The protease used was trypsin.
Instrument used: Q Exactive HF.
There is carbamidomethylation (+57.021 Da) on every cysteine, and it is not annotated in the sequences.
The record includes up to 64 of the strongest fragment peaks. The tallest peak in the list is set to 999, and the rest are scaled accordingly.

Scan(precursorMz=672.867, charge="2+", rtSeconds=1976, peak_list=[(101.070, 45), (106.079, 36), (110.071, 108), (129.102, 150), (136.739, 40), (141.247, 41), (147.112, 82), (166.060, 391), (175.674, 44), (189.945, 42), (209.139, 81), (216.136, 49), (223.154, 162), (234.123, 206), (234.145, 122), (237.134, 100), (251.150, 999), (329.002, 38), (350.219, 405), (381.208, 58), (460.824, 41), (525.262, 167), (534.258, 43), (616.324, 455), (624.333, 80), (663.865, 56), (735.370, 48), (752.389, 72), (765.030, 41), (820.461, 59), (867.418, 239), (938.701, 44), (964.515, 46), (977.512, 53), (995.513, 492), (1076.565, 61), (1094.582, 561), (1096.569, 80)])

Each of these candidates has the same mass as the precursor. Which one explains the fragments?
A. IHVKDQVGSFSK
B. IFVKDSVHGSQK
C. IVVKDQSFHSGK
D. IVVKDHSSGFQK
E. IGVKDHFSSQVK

(A)
Matched b and y ion counts: 14 for A, 2 for B, 2 for C, 2 for D and 2 for E.

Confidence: 99%
Interpreted peaks: 251.150 b_2, 1094.582 y_10, 995.513 y_9, 616.324 y_11^2+, 350.219 b_3, 867.418 y_8, 525.262 y_5, 223.154 a_2, 129.102 y_1-18, 234.145 y_2, 110.071 H immonium, 237.134 internal HV, 147.112 y_1, 209.139 internal HV-28, 624.333 y_6, 752.389 y_7, 1076.565 y_10-18, 820.461 b_7, 381.208 y_3, 663.865 p-18^2+, 977.512 y_9-18, 216.136 y_2-18, 735.370 y_7-17, 964.515 b_9, 101.070 Q immonium